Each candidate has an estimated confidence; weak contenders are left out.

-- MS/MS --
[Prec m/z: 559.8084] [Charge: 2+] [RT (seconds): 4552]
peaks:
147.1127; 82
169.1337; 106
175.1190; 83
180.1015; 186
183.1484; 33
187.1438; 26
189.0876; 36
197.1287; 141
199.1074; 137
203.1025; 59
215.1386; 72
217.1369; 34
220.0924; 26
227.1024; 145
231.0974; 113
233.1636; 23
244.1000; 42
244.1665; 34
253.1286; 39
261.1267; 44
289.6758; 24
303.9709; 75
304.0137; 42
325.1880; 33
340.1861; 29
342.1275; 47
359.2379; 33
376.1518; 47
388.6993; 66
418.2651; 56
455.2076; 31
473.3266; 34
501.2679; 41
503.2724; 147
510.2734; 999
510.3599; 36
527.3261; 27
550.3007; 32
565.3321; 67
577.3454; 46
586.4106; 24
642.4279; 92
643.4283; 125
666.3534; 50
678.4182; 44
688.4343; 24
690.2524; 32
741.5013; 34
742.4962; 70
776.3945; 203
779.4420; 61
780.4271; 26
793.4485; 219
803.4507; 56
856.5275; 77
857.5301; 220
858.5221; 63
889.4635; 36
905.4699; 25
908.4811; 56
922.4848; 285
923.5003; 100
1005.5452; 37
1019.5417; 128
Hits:
* VPEDLFTGLK (confidence 99%)
Monoisotopic mass: 1117.6019 Da
Intensity explained: 46%
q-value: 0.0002
Protein: Tetratricopeptide repeat protein 1 (TTC1, Q3ZBR5)
Residues: 9-18
Measured neutral mass: 1117.602 Da
Peak identities:
510.2734 y9(2+)
922.4848 y8
793.4485 y7
227.1024 int PE
197.1287 b2
199.1074 int PE-28
1019.5417 y9
169.1337 a2
147.1127 y1
565.3321 y5
418.2651 y4
342.1275 int PED
678.4182 y6
501.2679 y9-18(2+)
905.4699 y8-17

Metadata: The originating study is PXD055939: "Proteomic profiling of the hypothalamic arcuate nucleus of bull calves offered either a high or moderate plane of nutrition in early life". The material is from Bos taurus. The study asks how a high versus moderate plane of nutrition from 2 to 12 weeks of age affects the proteome of the hypothalamic arcuate nucleus in dairy bull calves, in the context of earlier reproductive development. Arcuate nucleus tissue was collected at 12 weeks of age from calves in both diet groups and analysed by label-free proteomics, alongside miRNA and mRNA sequencing. Recorded for this sample: material: hypothalamic arcuate nucleus. The digesting enzyme was trypsin. Spectra were recorded on Q Exactive HF using HCD fragmentation.